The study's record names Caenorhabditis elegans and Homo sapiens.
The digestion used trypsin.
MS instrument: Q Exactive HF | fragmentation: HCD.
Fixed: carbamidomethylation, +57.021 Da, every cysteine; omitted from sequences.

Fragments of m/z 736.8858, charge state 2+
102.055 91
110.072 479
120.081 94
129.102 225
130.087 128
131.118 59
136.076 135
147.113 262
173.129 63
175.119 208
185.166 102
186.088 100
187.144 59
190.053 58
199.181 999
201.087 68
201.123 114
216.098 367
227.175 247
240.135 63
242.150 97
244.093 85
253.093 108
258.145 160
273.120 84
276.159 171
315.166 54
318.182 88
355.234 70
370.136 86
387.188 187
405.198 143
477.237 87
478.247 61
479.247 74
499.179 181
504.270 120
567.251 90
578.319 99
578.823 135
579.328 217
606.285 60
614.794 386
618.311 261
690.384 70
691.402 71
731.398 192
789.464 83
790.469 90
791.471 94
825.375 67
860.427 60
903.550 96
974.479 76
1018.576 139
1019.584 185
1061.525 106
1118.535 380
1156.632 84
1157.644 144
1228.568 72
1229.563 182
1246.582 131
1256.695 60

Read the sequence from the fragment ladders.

The 2+ precursor ion, m/z 736.8858, has neutral mass 1471.757 Da.

The y series is read from the C-terminus and starts from water plus a proton (19.018):
y1 147.113: +128.095 = K
y2 276.159: +129.046 = E
y3 405.198: +129.039 = E
y4 504.270: +99.072 = V
y5 618.311: +114.041 = N
y6 731.398: +113.087 = L/I
y7 860.427: +129.029 = E
y8 974.479: +114.052 = N
y10 1118.535: +144.056 = a gap that fits G + S (order open)
y11 1246.582: +128.047 = Q
The gap from the last y ion to the whole peptide (MH+) is 226.18, which corresponds to a gap consistent with L/I + L/I

Reading from the N-terminal end, the b series starts at a proton (1.007):
b2 227.175: +226.168 = a gap consistent with L/I + L/I
b3 355.234: +128.059 = Q

So far the sequence reads [226.168 Da]Q[144.056 Da]NELNVEEK, with masses in place of the unread parts. Any L could be I.

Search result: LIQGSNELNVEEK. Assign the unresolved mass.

226.168: LI, 226.168 by calculation
144.056: GS, 144.053 by calculation
Peptide mass: 1471.752 Da (calculated).

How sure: 99%
Interpreted peaks:
a2 199.18
y11-H2O^2 614.79
y10 1118.54
internal NE-CO 216.10
y1 147.11
y5 618.31
b2 227.18
y1-H2O 129.10
y6 731.40
y3-H2O 387.19
y11-NH3 1229.56
y2 276.16
y2-H2O 258.15
y3 405.20
y11 1246.58
y1-NH3 130.09
y4 504.27
internal QG 186.09
internal IQ 242.15
immonium E 102.06
internal NE 244.09
internal QGS 273.12
y8 974.48
b3 355.23
y7 860.43